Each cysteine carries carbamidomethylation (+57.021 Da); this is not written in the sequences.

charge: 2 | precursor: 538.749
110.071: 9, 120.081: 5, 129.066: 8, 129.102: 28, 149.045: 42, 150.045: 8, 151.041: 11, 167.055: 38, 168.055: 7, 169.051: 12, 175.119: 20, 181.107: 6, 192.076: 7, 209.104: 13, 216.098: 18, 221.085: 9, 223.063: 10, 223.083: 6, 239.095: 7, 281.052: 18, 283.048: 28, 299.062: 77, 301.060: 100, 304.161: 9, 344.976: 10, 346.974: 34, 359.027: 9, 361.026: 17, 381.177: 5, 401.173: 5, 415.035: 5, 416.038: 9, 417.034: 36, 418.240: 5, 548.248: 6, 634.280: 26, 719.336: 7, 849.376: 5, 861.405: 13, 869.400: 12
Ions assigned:
  175.119 y1 +R
  304.161 y2 +E
  634.280 y5 +SNE
  861.405 y7 +NL
  216.098 b2 +TN
Match: TNNLSNEER [probable, 90%]
Modified residues: none; Chemical formula: C41H69N15O19; Monoisotopic mass: 1075.4894 Da; Cleavages seen: 4 of 8; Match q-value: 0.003; Order not shown by the fragments: T1-N2, N3-L4, S5-E7

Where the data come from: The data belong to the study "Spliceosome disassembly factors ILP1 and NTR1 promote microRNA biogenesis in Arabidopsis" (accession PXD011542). Sample organism: Arabidopsis thaliana. Recorded for this sample: material: flowers; genotype: ILP1-GFP transgenic; treatment: pull-down with ILP1-GFP bait; extract: GFP-Trap immunoprecipitate. Proteolysis: trypsin. Note that the data were acquired on LTQ Orbitrap Elite with HCD fragmentation.